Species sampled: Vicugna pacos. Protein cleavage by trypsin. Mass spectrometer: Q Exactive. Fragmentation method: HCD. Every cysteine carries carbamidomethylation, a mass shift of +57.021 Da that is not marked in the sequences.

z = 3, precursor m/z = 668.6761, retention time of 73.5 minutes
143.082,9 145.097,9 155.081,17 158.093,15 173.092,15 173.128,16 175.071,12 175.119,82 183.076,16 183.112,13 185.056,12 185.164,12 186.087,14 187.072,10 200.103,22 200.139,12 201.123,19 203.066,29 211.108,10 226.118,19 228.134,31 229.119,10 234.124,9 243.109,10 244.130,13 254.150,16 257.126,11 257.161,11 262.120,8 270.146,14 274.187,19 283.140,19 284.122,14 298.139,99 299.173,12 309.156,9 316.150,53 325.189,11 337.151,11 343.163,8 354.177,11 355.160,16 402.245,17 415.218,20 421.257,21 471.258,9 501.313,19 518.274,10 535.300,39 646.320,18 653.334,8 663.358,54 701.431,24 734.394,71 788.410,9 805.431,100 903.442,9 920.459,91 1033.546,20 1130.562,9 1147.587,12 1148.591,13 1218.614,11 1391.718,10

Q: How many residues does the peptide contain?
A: The peptide has 19 residues.

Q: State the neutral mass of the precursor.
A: In daltons, 2003.006, from (m/z − 1.00728) × 3.

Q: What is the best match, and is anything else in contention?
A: DSLVQATAANLDAAQNFVR (confidence 99%)

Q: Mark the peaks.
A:
y7	805.431
b3-H2O	298.139
y8	920.459
y1	175.119
y6	734.394
y5	663.358
b3	316.150
y4	535.300
internal-VQ	228.134
b2	203.066
internal-QA	200.103
y3	421.257
b4	415.218
y9	1033.546
internal-ATA-H2O	226.118
y2	274.187
internal-SL	201.123
internal-AT-H2O	155.081
internal-SL-CO	173.128
internal-AT	173.092
y1-NH3	158.093
internal-AN	186.087
internal-ATA	244.130
internal-SL-H2O	183.112
y10 M+1	1148.591
y10	1147.587
b2-H2O	185.056
internal-VQA	299.173
internal-VQ-CO	200.139
a2	175.071
y11	1218.614
y2-NH3	257.161
internal-AAN	257.126
y4-NH3	518.274
internal-LD	229.119
internal-QN	243.109
internal-DA	187.072
y10-NH3	1130.562
internal-NF-CO	234.124
internal-AA	143.082
internal-AT-CO	145.097
y7-NH3	788.410
internal-NF	262.120
internal-NLD	343.163

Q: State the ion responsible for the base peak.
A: Ion y7 is the peak at m/z 805.431: the last 7 residues (AAQNFVR), charge 1+.

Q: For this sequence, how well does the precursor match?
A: Calc. m/z 668.6763, error -0.4 ppm.

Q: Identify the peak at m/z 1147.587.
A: The ion y10 gives the peak at m/z 1147.587; it corresponds to the last 10 residues (NLDAAQNFVR), charge 1+.

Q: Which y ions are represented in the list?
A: y1, y2, y3, y4, y5, y6, y7, y8, y9, y10 and y11.